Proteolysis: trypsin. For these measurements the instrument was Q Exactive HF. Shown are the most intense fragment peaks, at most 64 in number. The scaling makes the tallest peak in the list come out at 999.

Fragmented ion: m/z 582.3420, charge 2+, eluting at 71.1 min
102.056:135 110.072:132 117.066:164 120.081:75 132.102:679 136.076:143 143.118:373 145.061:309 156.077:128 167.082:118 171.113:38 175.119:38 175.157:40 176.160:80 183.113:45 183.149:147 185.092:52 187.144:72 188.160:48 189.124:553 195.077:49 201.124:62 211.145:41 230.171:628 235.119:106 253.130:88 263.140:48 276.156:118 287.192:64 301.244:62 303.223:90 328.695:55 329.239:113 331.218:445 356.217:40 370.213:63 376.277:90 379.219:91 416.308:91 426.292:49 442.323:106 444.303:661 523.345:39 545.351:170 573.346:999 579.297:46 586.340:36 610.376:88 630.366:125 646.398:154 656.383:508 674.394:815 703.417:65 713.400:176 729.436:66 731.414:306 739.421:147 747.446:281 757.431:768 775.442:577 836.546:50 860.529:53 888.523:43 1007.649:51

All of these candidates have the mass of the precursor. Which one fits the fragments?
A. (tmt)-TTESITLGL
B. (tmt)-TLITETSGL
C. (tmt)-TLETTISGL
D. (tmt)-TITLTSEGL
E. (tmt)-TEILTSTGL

(tmt)-TLETTISGL, labeled C. b and y ions matched: 3 for A, 6 for B, 9 for C, 5 for D and 4 for E.

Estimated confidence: 0.99
Fragment annotation: [(573.346, "b3"), (674.394, "b4"), (757.431, "b5-H2O"), (132.102, "y1"), (444.303, "b2"), (230.171, "tag ion"), (775.442, "b5"), (189.124, "y2"), (656.383, "b4-H2O"), (331.218, "b1"), (145.061, "SG internal"), (747.446, "a5"), (545.351, "a3"), (117.066, "SG-CO internal"), (646.398, "a4"), (102.056, "immonium E"), (276.156, "y3"), (416.308, "a2"), (303.223, "a1"), (201.124, "IS internal"), (860.529, "a6"), (426.292, "b2-H2O"), (183.113, "IS-H2O internal"), (888.523, "b6"), (171.113, "y2-H2O")]